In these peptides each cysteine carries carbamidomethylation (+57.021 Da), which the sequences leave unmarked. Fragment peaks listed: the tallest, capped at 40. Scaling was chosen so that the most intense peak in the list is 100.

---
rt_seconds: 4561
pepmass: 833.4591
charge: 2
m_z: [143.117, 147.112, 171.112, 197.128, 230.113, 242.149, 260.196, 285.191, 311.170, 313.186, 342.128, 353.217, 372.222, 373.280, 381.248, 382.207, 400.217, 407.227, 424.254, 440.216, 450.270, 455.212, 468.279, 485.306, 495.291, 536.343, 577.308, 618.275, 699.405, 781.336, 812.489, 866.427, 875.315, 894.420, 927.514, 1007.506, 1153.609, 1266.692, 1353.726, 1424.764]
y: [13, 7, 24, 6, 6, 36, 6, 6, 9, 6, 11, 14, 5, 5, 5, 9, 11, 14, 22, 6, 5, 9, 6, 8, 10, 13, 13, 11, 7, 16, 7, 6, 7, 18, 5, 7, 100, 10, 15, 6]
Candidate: GLAASLPEDLYYLIK 0.99
Modified residues: none | Molecular formula: C79H124N16O23 | Calculated mass: 1664.9025 Da | Precursor mass error: +0.7 ppm | Matched intensity: 74% | Backbone bonds with an ion: 12 of 14 | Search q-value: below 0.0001 | Protein: Small ribosomal subunit protein uS15 (LOC116299558, A0A6P8I7U3)
Assigned peaks:
  143.117 a2
  147.112 y1
  171.112 b2
  230.113 internal-AAS
  242.149 b3
  260.196 y2
  285.191 a4
  313.186 b4
  342.128 internal-PED
  372.222 a5
  373.280 y3
  382.207 b5-H2O
  400.217 b5
  440.216 internal-LYY
  455.212 internal-LPED
  495.291 b6-H2O
  536.343 y4
  577.308 y9 2+
  618.275 internal-PEDLY
  699.405 y5
  781.336 internal-PEDLYY
  812.489 y6
  927.514 y7
  1153.609 y9
  1266.692 y10
  1353.726 y11
  1424.764 y12

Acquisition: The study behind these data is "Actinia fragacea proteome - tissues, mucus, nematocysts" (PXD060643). Species of origin: Actinia fragacea. Digest: trypsin. Measurements were performed with Q Exactive HF as the instrument.